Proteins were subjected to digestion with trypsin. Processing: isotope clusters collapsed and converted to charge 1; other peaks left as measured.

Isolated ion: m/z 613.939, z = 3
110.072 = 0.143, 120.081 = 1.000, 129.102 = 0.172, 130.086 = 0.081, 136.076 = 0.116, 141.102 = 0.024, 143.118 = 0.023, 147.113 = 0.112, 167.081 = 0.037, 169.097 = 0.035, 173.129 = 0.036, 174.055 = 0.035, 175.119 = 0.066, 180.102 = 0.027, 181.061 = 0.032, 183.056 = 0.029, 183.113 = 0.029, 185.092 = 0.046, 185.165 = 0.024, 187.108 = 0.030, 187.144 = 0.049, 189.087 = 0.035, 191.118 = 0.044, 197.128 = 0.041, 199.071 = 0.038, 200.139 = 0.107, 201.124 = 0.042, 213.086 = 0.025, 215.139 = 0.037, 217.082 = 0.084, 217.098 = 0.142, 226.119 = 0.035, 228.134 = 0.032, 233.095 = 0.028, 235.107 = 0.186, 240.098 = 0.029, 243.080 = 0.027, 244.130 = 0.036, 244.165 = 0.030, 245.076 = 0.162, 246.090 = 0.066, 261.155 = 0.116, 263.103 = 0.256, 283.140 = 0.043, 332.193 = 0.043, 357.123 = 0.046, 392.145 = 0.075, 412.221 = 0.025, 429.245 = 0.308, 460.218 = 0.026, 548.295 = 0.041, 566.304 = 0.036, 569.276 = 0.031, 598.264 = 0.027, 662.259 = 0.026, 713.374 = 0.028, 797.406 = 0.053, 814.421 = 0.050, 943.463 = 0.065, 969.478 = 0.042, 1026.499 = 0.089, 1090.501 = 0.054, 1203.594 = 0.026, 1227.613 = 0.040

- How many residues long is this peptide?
  Residues: 15.

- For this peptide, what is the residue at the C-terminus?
  Lysine [K].

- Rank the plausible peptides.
  FDEMNIM(+15.99)ETFHPANK
Conf.: secure, 98%

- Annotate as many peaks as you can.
  147.11 y1 | 261.16 y2 | 332.19 y3 | 429.25 y4 | 566.30 y5 | 713.37 y6 | 814.42 y7 | 943.46 y8 | 1090.50 y9 | 263.10 b2 | 392.15 b3 | 129.10 y1-H2O | 130.09 y1-NH3 | 244.13 y2-NH3 | 412.22 y4-NH3 | 1026.50 y9-CH4SO | 235.11 a2 | 141.10 int. PA-CO | 169.10 int. PA | 200.14 int. NI-CO | 217.08 int. DE-CO | 228.13 int. NI | 245.08 int. DE | 246.09 int. MN | 283.14 int. PAN | 110.07 imm. H | 120.08 imm. F

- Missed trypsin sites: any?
  No, none.

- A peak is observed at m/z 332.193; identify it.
  m/z 332.193 corresponds to y3, i.e. the last 3 residues (ANK), charge 1+.

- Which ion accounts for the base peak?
  The m/z 120.081 peak is imm. F, meaning the immonium ion of phenylalanine.

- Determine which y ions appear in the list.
  y1, y2, y3, y4, y5, y6, y7, y8 and y9.